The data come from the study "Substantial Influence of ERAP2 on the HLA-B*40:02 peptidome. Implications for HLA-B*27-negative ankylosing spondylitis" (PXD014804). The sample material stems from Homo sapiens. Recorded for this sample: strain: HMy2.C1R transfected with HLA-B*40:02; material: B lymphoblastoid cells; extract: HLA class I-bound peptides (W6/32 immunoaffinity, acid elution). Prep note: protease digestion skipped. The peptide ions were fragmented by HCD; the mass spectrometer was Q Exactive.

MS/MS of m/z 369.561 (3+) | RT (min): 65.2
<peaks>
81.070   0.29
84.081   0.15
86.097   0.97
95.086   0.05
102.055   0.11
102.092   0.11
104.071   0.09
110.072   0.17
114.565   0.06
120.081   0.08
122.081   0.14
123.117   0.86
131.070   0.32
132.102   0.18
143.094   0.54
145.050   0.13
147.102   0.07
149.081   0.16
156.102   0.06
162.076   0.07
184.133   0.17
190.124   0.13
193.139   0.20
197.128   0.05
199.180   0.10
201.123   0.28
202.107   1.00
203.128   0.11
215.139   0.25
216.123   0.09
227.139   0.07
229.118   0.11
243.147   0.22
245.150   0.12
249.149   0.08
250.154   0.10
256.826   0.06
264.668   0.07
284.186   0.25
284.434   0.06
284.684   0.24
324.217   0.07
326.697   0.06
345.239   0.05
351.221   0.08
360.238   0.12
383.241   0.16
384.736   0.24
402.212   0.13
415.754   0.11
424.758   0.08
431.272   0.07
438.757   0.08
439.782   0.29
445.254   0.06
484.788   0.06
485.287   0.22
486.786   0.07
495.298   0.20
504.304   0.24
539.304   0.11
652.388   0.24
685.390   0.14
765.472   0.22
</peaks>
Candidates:
* VELLIRNHL | confident
Theoretical neutral mass: 1105.6608 Da
Cleavages seen: 6 of 8
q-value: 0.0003
From protein: CCR4-NOT transcription complex subunit 1 (CNOT1, A5YKK6)
Observed mass: 1105.661 Da
What each peak is:
* 86.097 = imm. L/I
* 102.055 = imm. E
* 110.072 = imm. H
* 132.102 = y_1
* 201.123 = a_2
* 229.118 = b_2
* 326.697 = y_5^2
* 383.241 = y_6^2
* 431.272 = y_7-17^2
* 439.782 = y_7^2
* 495.298 = y_8-18^2
* 504.304 = y_8^2
* 539.304 = y_4
* 652.388 = y_5
* 765.472 = y_6